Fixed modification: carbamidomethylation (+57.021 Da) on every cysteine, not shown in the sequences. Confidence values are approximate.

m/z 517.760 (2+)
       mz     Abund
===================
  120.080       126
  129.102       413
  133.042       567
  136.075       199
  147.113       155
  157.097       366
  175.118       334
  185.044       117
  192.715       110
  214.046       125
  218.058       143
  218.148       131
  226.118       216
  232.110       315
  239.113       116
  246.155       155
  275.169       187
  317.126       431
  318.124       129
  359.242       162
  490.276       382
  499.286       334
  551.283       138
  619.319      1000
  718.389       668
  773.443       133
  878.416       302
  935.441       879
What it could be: {"VGCVEMIAR": 0.99}
Modified residues: only the fixed ones
Calculated monoisotopic mass: 1033.5049 Da
Share of listed intensity explained: 70%
Cleavages seen: 8 of 8
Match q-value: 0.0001
Source protein: Splicing factor 3B subunit 1 domain-containing protein (sftb-1, G5EEQ8)
Location: 862-870
Species: Caenorhabditis elegans
Peak assignments:
129.102,a2
133.042,imm(C(cam))
157.097,b2
175.118,y1
218.058,int GC
246.155,y2
317.126,b3
359.242,y3
490.276,y4
619.319,y5
718.389,y6
878.416,y7
935.441,y8

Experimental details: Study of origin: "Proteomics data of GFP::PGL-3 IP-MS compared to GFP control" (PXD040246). Organism: Caenorhabditis elegans. The sample: material: embryos; treatment: heat stress (26 °C); extract: GFP-Trap immunoprecipitation. Digestion enzyme: trypsin. Tandem mass spectra were obtained on Orbitrap Exploris 480 by means of HCD fragmentation.